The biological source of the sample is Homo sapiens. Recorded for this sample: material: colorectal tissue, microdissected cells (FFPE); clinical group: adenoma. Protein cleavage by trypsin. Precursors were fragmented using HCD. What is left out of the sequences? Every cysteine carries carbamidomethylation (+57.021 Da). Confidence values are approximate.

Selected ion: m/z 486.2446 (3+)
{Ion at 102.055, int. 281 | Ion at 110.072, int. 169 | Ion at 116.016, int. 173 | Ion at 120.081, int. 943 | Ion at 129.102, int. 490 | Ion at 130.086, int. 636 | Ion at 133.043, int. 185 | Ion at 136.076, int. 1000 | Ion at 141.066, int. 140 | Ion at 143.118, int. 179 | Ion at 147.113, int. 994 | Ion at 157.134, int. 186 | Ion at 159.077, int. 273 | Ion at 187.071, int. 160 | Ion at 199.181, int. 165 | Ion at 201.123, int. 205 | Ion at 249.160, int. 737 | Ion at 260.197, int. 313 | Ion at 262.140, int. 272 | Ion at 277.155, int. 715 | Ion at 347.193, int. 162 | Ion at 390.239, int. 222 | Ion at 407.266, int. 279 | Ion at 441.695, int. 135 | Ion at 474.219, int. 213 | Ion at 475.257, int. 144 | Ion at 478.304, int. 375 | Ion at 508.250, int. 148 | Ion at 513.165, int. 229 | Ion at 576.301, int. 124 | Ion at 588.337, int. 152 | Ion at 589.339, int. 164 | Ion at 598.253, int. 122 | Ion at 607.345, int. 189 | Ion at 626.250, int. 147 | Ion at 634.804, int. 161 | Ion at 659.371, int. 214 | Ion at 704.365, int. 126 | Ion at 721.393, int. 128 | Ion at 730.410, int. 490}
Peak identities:
- 147.113: y1
- 260.197: y2
- 407.266: y3
- 478.304: y4
- 607.345: y5
- 721.393: y6
- 277.155: b2
- 390.239: b3
- 576.301: b5
- 129.102: y1-H2O
- 130.086: y1-NH3
- 589.339: y5-H2O
- 704.365: y6-NH3
- 249.160: a2
- 159.077: internal-AD-CO
- 187.071: internal-AD
- 102.055: Imm-E
- 120.081: Imm-F
- 133.043: Imm-C(cam)
- 136.076: Imm-Y
Likeliest peptide: YLLADCNEAFIK (prob. 0.99)
Calculated monoisotopic mass: 1455.7068 Da | Mass error: +3.5 ppm | Cleavages seen: 9 of 11 | Protein: Double-strand-break repair protein rad21 homolog (RAD21, O60216) | Position in protein: 73-84